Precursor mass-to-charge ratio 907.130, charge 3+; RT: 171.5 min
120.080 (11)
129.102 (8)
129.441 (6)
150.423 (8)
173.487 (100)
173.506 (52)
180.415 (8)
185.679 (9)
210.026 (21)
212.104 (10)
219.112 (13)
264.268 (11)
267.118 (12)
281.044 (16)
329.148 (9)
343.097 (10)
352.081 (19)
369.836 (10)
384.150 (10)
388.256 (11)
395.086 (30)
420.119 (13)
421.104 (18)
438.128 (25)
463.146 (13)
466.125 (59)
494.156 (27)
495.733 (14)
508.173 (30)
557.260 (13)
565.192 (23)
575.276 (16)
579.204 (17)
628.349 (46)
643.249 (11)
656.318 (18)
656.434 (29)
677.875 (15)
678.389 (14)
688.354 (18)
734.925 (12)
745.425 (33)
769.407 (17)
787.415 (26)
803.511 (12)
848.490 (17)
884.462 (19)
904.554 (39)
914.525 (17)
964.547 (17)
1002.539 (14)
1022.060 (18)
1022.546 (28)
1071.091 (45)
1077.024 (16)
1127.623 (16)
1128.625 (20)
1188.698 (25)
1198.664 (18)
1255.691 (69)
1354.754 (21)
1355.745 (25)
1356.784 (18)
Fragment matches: 388.256 y3 +LQK | 1002.539 y8 | 1198.664 y10 +PV | 1255.691 y11 +G | 628.349 y11++ | 1354.754 y12 +V | 677.875 y12++ | 1071.091 y20++ | 1127.623 y21++ +I | 395.086 b4 | 466.125 b5 +A | 579.204 b6 +I | 129.102 y1-H2O | 438.128 a5 | 352.081 int C[Trioxidation]EA
Peptide: GGC[Trioxidation]EAIVDTGTSLLVGPVEEVKELQK, probability 35%
Observed mass: 2718.368 Da

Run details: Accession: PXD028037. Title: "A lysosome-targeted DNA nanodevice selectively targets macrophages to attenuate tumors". Sample from Mus musculus. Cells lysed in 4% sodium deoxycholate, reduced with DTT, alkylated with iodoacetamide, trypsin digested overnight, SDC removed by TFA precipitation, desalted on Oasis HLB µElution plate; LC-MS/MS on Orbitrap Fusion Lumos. Cleavage enzyme: trypsin. Instrument: Orbitrap Fusion Lumos, HCD.